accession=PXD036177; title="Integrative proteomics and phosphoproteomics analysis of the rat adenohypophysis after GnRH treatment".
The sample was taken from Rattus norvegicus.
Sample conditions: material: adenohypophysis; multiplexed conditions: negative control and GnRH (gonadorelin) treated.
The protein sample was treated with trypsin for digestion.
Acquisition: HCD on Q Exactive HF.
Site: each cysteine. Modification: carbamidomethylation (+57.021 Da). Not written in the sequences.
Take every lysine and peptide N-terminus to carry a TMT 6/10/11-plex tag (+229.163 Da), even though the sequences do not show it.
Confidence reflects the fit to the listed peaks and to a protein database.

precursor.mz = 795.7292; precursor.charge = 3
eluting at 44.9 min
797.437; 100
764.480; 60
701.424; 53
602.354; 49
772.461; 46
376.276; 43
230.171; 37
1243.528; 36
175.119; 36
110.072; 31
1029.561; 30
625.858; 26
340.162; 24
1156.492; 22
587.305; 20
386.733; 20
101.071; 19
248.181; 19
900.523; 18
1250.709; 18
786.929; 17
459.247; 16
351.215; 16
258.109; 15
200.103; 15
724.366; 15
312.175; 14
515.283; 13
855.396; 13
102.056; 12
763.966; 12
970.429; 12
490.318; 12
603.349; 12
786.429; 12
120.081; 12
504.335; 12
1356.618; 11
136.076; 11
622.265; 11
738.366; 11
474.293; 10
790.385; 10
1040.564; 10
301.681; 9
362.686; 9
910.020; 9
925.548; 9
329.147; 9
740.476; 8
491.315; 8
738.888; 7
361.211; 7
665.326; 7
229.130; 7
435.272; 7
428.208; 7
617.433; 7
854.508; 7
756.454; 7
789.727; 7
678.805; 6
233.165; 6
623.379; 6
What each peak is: 175.119 y1, 312.175 y2, 459.247 y3, 587.305 y4, 724.366 y5, 362.686 y5++, 855.396 y6, 428.208 y6++, 970.429 y7, 1156.492 y9, 1243.528 y10, 622.265 y10++, 1356.618 y11, 678.805 y11++, 361.211 b1, 474.293 b2, 602.354 b3, 701.424 b4, 772.461 b5, 900.523 b6, 1029.561 b7, 789.727 prec-H2O+++, 200.103 internal AQ, 258.109 internal QE, 329.147 internal AQE, 101.071 immonium Q, 102.056 immonium E, 110.072 immonium H, 120.081 immonium F, 230.171 intact tag
Candidates, best first:
* MLQVAQELSGEDMHQFHR, 99%
Theoretical neutral mass: 2384.1568 Da | Backbone bonds with an ion: 16 of 17 | From protein: Translin-associated protein X (Tsnax, Q9JHB5) | Location: 101-118 | Organism: Rattus norvegicus | Neutral mass: 2384.166 Da | Residues whose order the peaks leave open: G10-E11